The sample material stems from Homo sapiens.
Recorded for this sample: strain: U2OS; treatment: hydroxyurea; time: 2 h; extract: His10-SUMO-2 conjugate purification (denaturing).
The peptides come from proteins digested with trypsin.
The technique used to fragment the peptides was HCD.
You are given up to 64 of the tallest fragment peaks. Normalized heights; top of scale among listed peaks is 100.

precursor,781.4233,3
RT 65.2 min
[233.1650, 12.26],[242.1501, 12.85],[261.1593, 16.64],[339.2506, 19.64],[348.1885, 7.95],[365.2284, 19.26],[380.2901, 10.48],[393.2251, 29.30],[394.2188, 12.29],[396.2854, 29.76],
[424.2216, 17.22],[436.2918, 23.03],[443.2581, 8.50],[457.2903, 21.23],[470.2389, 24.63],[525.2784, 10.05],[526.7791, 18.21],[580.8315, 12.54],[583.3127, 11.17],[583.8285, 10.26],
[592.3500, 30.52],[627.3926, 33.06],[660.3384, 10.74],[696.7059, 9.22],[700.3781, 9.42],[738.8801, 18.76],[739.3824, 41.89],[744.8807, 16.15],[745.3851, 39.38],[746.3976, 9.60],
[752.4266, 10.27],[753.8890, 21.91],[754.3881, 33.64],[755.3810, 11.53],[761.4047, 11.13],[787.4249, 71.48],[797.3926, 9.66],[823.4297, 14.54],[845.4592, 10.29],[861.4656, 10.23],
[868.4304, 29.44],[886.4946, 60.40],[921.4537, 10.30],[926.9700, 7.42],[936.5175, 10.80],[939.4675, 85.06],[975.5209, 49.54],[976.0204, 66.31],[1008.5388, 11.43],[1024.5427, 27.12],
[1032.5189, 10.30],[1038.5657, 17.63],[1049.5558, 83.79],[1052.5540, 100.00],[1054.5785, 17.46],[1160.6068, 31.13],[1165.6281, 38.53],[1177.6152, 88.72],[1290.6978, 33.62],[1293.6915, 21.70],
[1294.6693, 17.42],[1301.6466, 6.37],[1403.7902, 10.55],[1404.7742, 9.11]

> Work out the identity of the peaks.
457.2903 = y(4)+, 627.3926 = y(6)+, 787.4249 = y(7)+, 394.2188 = y(7)++, 886.4946 = y(8)+, 1049.5558 = y(9)+, 525.2784 = y(9)++, 1177.6152 = y(10)+, 1290.6978 = y(11)+, 1403.7902 = y(12)+, 845.4592 = y(15)++, 975.5209 = y(17)++, 393.2251 = b(4)+, 868.4304 = b(8)+, 939.4675 = b(9)+, 470.2389 = b(9)++, 1052.5540 = b(10)+, 526.7791 = b(10)++, 1165.6281 = b(11)+, 1293.6915 = b(12)+, 1032.5189 = y(9)-NH3+, 921.4537 = b(9)-H2O+, 365.2284 = a(4)+, 242.1501 = int. IQ, 660.3384 = int. PYSQAL, 976.0204 = y(17)++ iso1

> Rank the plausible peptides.
AIAHPYSQALIQYVC[Carbamidomethyl]GLGPRK
Assignment confidence: 99%
Could also be: none

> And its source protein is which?
Transcription elongation factor SPT6 (SUPT6H, Q7KZ85), residues 976 to 996.

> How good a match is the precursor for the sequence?
theoretical_mz=781.4194; error=+4.9 ppm.

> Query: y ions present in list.
y4, y6, y7, y8, y9, y10, y11, y12, y15 and y17.

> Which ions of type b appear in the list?
b4, b8, b9, b10, b11 and b12.